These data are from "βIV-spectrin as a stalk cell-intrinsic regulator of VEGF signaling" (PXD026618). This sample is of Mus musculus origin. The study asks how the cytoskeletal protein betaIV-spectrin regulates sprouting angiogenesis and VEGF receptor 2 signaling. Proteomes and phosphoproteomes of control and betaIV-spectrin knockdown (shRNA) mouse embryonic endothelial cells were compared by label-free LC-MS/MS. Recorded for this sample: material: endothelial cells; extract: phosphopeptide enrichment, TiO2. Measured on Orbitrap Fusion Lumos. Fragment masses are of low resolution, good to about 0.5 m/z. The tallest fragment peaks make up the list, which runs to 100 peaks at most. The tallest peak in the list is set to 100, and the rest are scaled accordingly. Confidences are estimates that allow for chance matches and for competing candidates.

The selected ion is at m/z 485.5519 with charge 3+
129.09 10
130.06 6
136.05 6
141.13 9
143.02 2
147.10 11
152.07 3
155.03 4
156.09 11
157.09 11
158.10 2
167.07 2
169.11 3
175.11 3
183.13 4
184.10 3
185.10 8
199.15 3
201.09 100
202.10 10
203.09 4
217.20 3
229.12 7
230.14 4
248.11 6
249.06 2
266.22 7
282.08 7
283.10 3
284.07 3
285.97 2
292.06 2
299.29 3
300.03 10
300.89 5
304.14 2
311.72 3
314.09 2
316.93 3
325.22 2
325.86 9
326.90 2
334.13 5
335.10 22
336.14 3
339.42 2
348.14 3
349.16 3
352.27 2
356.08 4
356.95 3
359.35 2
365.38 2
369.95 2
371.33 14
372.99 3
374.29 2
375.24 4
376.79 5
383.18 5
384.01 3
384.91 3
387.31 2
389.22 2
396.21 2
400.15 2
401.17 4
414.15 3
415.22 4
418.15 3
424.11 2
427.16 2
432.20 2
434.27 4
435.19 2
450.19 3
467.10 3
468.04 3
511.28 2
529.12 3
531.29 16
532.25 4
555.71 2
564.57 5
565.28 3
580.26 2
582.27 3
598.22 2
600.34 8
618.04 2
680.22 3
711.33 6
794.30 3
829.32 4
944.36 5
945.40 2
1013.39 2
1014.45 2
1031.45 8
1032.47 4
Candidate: DIPSDTQS[Phospho]PVSTK - good
Modified residues: phosphorylation on S8 | Molecular formula: C57H96N15O27P | Calculated monoisotopic mass: 1453.6338 Da | Explained intensity: 38% | Bond coverage: 6 of 12 | Taxon: Mus musculus
Labelled peaks: 147.10 [y1] | 248.11 [y2] | 335.10 [y3] | 434.27 [y4] | 531.29 [y5] | 229.12 [b2] | 129.09 [y1-H2O] | 600.34 [y6-H3PO4] | 415.22 [y8-H3PO4 2+] | 1031.45 [y10-H3PO4] | 201.09 [a2] | 532.25 [y5 isotope] | 1032.47 [y10-H3PO4 isotope]